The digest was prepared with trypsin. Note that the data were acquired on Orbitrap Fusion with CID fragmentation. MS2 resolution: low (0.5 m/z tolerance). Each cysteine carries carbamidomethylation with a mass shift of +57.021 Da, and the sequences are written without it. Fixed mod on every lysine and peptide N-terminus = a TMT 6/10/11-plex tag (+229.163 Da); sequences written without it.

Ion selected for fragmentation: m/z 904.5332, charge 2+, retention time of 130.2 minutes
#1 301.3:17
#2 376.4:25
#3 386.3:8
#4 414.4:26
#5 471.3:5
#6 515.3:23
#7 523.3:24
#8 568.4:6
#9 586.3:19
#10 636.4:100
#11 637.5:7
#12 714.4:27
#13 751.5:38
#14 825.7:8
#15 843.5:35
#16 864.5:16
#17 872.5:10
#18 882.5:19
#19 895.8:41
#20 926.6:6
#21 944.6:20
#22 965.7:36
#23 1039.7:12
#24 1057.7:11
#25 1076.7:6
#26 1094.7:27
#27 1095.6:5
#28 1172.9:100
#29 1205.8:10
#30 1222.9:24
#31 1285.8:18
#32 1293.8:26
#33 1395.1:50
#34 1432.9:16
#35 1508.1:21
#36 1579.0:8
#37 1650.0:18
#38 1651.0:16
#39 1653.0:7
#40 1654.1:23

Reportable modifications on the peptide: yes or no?
No, none to report.

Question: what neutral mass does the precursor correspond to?
The neutral mass is 1807.052 Da, from (m/z − 1.00728) × 2.

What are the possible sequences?
AITAQETIDLFK (99%)

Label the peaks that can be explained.
376.4,y1
523.3,y2
636.4,y3
751.5,y4
864.5,y5
965.7,y6
1094.7,y7
1222.9,y8
1293.8,y9
1395.1,y10
1508.1,y11
301.3,b1
414.4,b2
515.3,b3
586.3,b4
714.4,b5
843.5,b6
944.6,b7
1057.7,b8
1172.9,b9
1285.8,b10
1432.9,b11
1076.7,y7-18
1205.8,y8-17
568.4,b4-18
825.7,b6-18
926.6,b7-18
1039.7,b8-18
386.3,a2
895.8,precursor-18(2+)
637.5,y3 isotope
1095.6,y7 isotope